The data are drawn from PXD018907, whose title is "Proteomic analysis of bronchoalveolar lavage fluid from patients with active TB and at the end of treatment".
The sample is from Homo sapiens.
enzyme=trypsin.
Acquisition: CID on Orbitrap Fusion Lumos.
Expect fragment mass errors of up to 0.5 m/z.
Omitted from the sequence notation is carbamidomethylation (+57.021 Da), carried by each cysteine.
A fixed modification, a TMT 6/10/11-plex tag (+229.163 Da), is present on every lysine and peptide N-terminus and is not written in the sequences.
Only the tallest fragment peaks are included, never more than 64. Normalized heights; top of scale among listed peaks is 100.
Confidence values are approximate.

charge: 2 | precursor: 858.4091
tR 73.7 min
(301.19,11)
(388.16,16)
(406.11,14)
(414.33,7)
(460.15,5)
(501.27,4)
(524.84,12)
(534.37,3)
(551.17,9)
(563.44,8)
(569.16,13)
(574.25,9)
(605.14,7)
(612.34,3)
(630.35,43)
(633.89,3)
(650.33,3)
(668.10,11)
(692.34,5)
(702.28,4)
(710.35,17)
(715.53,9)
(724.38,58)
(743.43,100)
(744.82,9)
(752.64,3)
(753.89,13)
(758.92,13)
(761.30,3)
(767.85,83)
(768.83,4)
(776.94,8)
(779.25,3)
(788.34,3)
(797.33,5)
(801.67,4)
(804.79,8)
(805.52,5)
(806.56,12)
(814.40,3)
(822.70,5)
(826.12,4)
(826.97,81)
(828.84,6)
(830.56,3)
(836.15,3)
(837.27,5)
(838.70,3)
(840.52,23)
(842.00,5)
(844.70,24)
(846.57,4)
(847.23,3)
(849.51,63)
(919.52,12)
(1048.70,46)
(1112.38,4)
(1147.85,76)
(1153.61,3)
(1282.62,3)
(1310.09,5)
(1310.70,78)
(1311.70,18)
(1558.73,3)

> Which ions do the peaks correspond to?
406.11	y_3
569.16	y_4
668.10	y_5
797.33	y_6
1153.61	y_9
1282.62	y_10
563.44	b_3
692.34	b_4
806.56	b_5
919.52	b_6
1048.70	b_7
1147.85	b_8
1310.70	b_9
724.38	b_10 2+
767.85	b_11 2+
388.16	y_3-H2O
551.17	y_4-H2O
650.33	y_5-H2O
779.25	y_6-H2O
788.34	b_5-H2O
715.53	b_10-H2O 2+
849.51	prec-H2O 2+
1311.70	b_9 iso1

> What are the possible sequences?
FGEENIEVYHSY
Conf.: confident

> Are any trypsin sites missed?
Missed cleavages: none.

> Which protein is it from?
Thioredoxin reductase 1, cytoplasmic (TXNRD1, Q16881), residues 544 to 555.